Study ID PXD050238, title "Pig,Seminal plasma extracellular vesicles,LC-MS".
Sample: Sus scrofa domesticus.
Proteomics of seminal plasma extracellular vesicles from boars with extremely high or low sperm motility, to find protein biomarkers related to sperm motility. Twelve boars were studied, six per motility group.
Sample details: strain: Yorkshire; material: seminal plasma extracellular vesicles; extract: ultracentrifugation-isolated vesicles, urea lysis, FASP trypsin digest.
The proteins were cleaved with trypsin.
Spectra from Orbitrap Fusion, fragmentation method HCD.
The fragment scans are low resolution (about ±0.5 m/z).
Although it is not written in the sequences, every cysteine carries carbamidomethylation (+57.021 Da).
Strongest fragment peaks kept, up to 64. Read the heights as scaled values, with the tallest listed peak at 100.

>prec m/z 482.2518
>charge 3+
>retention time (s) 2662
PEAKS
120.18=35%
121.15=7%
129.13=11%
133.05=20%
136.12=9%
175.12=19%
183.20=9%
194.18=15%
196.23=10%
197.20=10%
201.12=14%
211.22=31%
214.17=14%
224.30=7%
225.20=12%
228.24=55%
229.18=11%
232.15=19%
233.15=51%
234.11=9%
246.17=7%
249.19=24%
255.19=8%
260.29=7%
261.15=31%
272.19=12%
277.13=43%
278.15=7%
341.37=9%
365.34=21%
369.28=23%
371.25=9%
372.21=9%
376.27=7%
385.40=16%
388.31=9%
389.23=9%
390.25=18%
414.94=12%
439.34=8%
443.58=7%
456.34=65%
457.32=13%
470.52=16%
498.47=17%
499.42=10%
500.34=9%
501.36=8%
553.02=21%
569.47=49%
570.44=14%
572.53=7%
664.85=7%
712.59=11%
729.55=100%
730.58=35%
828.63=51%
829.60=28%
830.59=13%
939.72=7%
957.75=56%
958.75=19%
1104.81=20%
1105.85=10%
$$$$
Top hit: VQLFEVCLSHGR 0.99
Chemical formula: C63H101N19O18S | Precursor mass error: +3.0 ppm | Share of listed intensity explained: 63% | Neutral mass: 1443.734 Da | Residues whose order the peaks leave open: V1-Q2
Marked peaks: 729.55 (y6); 456.34 (y4); 957.75 (y8); 228.24 (b2); 828.63 (y7); 569.47 (y5); 277.13 (y7³⁺); 730.58 (y6+i); 120.18 (imm. F); 211.22 (b2-NH3); 829.60 (y7+i); 369.28 (y3); 365.34 (y6²⁺); 553.02 (y9²⁺); 1104.81 (y9); 175.12 (y1); 958.75 (y8+i); 232.15 (y2); 470.52 (y8-H2O²⁺ or b4-H2O); 214.17 (y2-H2O); 570.44 (y5+i); 457.32 (y4+i); 414.94 (y7²⁺); 1105.85 (y9+i); 341.37 (b3); 939.72 (y8-H2O)